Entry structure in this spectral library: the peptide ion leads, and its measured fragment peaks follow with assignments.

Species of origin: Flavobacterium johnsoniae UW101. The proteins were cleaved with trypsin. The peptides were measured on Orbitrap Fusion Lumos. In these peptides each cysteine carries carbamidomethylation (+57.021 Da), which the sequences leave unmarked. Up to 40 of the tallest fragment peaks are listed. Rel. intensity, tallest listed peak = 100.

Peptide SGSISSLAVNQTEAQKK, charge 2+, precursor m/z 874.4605
178.208 41
184.218 22
188.656 22
196.794 25
197.650 23
232.091 46 b3
275.204 23 y2
280.601 23
285.414 22
300.378 25
371.093 23
448.840 26
474.301 33 y4
559.324 23
744.347 26
812.843 29
856.410 72
946.495 73 y8
1045.562 60 y9
1116.601 100 y10
1124.007 27
1229.681 62 y11
1316.707 33 y12
1404.745 41
1442.800 28
Match probability: 99%

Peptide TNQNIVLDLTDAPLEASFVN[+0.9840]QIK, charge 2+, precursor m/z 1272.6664
228.135 17 NI internal
243.109 53 NQ internal
244.093 18 N[+0.9840]Q internal
311.173 14
327.202 18 NIV internal
339.167 14
340.187 14 PLE internal
344.157 32 b3
356.193 24 QNI internal
357.152 21 NQN internal
370.245 23 y3-18
371.228 16 y3-17
388.257 33 y3
411.224 23 APLE internal
424.147 15
441.173 32 b4-17
458.200 71 b4
503.283 93 y4
526.264 19
543.290 25 a5
554.258 33 b5-17
571.285 60 b5
602.351 43 y5
635.316 16
653.328 29 b6-17
670.351 19 b6
749.422 36 y6
766.414 19 b7-17
783.443 14 b7
836.451 50 y7
859.416 20
907.491 51 y8
1246.671 100 y11
1260.616 15
1317.707 73 y12
1432.736 21 y13
1533.782 40 y14
1646.871 26 y15
1761.904 24 y16
1874.979 31 y17
Match probability: 99%